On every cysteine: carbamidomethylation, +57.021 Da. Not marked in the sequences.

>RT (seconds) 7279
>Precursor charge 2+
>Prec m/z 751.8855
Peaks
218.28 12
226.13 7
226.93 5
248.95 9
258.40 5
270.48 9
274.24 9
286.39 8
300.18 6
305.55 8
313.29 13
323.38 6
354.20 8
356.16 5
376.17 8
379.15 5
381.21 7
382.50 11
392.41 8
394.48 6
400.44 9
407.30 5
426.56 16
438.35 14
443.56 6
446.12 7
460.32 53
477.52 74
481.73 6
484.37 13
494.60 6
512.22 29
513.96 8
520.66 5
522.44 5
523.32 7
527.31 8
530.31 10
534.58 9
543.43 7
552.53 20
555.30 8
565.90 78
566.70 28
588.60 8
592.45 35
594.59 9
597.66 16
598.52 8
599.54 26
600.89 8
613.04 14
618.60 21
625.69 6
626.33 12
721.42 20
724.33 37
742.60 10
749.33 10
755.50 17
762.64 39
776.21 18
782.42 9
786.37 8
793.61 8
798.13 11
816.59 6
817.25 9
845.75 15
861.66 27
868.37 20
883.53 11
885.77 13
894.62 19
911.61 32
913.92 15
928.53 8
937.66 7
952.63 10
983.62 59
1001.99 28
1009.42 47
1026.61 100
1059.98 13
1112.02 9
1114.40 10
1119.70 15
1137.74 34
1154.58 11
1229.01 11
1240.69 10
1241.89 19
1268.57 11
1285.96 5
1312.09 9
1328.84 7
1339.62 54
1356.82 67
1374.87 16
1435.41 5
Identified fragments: 218.28: y2 +AK | 477.52: y4 +QM | 592.45: y5 +D | 762.64: y7 +GL | 861.66: y8 +V | 565.90: y10²⁺ +RI | 258.40: b2 +[+43.0058]-DV | 911.61: b8 | 1026.61: b9 +D | 1154.58: b10 +Q | 1285.96: b11 +M | 1356.82: b12 +A | 512.22: b4-NH3 | 894.62: b8-NH3 | 1137.74: b10-NH3 | 1328.84: a12
Proposed peptide: [+43.0058]-DVDRIVGLDQMAK
Est. probability: 75%

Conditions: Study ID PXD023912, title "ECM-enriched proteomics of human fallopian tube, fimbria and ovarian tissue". The analysed material came from Homo sapiens. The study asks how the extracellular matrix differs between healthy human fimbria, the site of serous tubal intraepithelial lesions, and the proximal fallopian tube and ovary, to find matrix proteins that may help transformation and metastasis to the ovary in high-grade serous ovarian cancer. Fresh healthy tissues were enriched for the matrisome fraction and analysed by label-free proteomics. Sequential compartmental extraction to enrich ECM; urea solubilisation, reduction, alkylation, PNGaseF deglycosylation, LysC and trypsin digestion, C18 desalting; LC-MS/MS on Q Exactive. Experimental condition: material: fimbria; clinical group: healthy; extract: ECM-enriched fraction. Cleaved with trypsin. The measurements were made on Q Exactive. Fragment tolerance: 0.5 m/z.